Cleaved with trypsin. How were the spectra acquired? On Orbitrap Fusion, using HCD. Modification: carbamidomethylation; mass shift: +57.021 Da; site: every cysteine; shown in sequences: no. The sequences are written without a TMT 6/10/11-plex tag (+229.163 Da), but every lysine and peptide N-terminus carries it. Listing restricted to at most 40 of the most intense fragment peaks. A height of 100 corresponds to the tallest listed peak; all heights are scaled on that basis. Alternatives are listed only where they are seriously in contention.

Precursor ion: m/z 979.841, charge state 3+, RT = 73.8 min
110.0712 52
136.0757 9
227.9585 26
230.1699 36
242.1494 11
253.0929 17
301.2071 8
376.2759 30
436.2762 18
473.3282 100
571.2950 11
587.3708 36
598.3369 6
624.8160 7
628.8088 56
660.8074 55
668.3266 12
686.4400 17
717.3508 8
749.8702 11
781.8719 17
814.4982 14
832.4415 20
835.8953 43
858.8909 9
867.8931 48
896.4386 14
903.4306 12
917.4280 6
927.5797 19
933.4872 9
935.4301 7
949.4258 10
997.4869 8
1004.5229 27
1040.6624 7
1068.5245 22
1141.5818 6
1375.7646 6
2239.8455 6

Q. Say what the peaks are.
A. [(376.2759, "y1 +K"), (473.3282, "y2 +P"), (587.3708, "y3 +N"), (686.4400, "y4 +V"), (814.4982, "y5 +Q"), (927.5797, "y6 +L"), (1040.6624, "y7 +I"), (301.2071, "b1 +A"), (668.3266, "b4 +YM[+15.9949]G"), (896.4386, "b6 +ID"), (997.4869, "b7 +T"), (1068.5245, "b8 +A"), (660.8074, "b10^2+ +HD"), (717.3508, "b11^2+ +L"), (781.8719, "b12^2+ +E"), (867.8931, "b14^2+ +GD"), (949.4258, "b15^2+ +Y"), (832.4415, "b6-CH4SO"), (933.4872, "b7-CH4SO"), (1004.5229, "b8-CH4SO"), (1141.5818, "b9-CH4SO"), (858.8909, "b14-H2O^2+"), (436.2762, "a2"), (242.1494, "internal-LQ"), (253.0929, "internal-HD"), (110.0712, "imm(H)"), (136.0757, "imm(Y)"), (230.1699, "intact tag")]

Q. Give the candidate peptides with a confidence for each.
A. AYM[+15.9949]GIDTAHDLEGDYILQVNPK (0.99)

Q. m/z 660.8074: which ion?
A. m/z 660.8074 is labelled b10^2+, which refers to the first 10 residues (AYMGIDTAHD), charge 2+.

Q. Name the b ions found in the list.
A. b1, b4, b6, b7, b8, b10, b11, b12, b14 and b15.